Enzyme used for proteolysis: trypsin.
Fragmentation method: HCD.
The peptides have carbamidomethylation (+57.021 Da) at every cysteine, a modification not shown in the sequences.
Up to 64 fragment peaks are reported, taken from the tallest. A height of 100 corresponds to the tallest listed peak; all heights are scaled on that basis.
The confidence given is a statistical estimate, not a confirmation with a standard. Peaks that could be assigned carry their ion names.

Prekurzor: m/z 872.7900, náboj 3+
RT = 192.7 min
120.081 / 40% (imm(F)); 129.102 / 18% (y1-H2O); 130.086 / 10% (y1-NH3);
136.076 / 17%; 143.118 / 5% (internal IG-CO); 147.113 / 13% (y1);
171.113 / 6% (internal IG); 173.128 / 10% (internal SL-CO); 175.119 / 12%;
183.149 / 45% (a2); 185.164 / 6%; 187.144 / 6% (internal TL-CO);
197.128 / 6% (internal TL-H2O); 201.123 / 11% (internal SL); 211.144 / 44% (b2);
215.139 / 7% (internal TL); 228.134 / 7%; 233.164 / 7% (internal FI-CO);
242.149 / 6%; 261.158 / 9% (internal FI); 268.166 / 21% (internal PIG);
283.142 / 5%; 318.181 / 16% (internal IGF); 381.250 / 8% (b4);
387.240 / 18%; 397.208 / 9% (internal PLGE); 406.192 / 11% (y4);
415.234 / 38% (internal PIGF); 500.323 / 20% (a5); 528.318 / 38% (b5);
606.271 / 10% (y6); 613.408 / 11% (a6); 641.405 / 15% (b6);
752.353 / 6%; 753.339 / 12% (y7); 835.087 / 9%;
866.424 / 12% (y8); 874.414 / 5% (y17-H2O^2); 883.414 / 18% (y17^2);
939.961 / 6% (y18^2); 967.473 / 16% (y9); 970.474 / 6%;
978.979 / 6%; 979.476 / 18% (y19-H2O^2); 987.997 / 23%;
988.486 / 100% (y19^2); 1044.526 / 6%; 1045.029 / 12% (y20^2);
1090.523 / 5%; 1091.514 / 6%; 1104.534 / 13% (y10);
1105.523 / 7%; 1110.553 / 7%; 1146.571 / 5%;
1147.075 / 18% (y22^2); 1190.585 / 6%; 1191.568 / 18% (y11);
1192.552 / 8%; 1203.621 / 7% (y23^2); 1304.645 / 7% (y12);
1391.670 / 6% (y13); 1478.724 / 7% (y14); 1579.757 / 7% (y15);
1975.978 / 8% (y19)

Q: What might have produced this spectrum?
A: IPIGFIPLGETSSLSHTLFAESGN(deam)K, probability 99%

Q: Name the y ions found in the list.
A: y1, y4, y6, y7, y8, y9, y10, y11, y12, y13, y14, y15, y17, y18, y19, y20, y22 and y23.

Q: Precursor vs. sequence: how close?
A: Theory gives m/z 872.7900; the error is then 0.0 ppm.

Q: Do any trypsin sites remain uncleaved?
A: Missed cleavages: none.